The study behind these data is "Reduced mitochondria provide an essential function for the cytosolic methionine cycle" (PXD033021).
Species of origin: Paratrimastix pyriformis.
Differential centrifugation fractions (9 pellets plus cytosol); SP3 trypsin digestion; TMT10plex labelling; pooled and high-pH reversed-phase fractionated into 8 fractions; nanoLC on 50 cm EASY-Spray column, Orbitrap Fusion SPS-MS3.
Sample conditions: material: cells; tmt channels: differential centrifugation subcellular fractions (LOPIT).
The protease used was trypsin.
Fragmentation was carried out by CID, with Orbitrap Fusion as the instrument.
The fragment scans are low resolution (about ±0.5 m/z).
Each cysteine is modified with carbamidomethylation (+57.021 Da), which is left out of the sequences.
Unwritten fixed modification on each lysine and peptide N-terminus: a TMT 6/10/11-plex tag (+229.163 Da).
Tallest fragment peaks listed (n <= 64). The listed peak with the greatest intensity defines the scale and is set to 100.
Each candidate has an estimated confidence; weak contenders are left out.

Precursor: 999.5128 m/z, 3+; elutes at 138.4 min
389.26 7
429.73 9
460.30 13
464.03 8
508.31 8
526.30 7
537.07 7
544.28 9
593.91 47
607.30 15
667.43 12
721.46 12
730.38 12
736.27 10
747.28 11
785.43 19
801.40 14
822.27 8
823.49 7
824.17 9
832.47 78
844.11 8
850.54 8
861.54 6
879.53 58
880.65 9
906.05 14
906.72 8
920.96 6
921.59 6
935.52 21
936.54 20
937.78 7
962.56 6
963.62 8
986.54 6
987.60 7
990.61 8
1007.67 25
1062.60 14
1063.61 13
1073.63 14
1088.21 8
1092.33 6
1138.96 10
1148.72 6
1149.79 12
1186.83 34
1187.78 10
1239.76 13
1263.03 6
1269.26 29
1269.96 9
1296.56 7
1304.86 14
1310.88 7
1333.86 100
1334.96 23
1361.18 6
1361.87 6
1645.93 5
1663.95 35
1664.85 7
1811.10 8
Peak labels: y3 +LTR at 389.26, y4 +A at 460.30, y5 +F at 607.30, y6 +N at 721.46, y7 +T at 822.27, y8 +G at 879.53, y9 +Q at 1007.67, y11 +TM at 1239.76, y12 +A at 1310.88, y15 +PQQ at 1663.95, y15²⁺ at 832.47, y16 +F at 1811.10, y16²⁺ at 906.05, y17²⁺ +L at 962.56, y23²⁺ at 1263.03, b4 at 544.28, b5 +W at 730.38, b6 +A at 801.40, b9 +GSQ at 1073.63, b10²⁺ +L at 593.91, b11 +F at 1333.86, b11²⁺ at 667.43, b14²⁺ +PQQ at 844.11, b19²⁺ at 1088.21, b20²⁺ +T at 1138.96, b22²⁺ +NF at 1269.26, b23²⁺ +A at 1304.86, b24²⁺ +L at 1361.18, y8-H2O at 861.54, y9-NH3 at 990.61, y15-H2O at 1645.93, b4-H2O at 526.30, b16-H2O²⁺ at 920.96, b17-H2O²⁺ at 986.54, b10 or b21-H2O²⁺ at 1186.83, y8+i at 880.65, b11+i at 1334.96, y15+i at 1664.85
Peptide: AATAWAGSQLFPQQATMQGTNFALTR
Est. probability: 99%
PTMs: only the fixed ones
Monoisotopic mass: 2995.5177 Da
Intensity explained: 74%
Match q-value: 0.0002